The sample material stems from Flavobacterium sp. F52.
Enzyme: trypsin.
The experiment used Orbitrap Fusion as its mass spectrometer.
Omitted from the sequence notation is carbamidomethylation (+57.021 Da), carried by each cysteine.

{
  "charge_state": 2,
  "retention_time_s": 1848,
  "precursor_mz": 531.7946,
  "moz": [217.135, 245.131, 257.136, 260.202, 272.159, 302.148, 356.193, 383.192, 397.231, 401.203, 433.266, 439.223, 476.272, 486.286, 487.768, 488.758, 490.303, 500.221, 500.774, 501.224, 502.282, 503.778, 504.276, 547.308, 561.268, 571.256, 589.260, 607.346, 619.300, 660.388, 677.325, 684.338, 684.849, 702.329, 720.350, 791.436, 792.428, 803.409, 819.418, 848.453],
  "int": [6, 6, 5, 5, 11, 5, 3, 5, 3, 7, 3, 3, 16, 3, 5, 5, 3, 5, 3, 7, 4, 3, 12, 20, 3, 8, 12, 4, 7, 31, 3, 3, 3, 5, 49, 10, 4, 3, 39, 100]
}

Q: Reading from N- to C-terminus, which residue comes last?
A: It is lysine (K).

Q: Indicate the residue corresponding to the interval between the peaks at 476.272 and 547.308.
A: The gap equals 71.036 and corresponds to alanine (A), which has a residue mass of 71.037.

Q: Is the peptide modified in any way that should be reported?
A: No, there is none to report.

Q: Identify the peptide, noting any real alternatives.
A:
1) TLGMIASEIK [90%]
2) TLGMLASEIK [5%]
I/L variants: identical fragment masses.

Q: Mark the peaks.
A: 217.135 (int. MI-CO); 245.131 (int. MI); 272.159 (b3); 401.203 (int. IASE); 476.272 (y4); 547.308 (y5); 660.388 (y6); 791.436 (y7); 803.409 (b8); 848.453 (y8)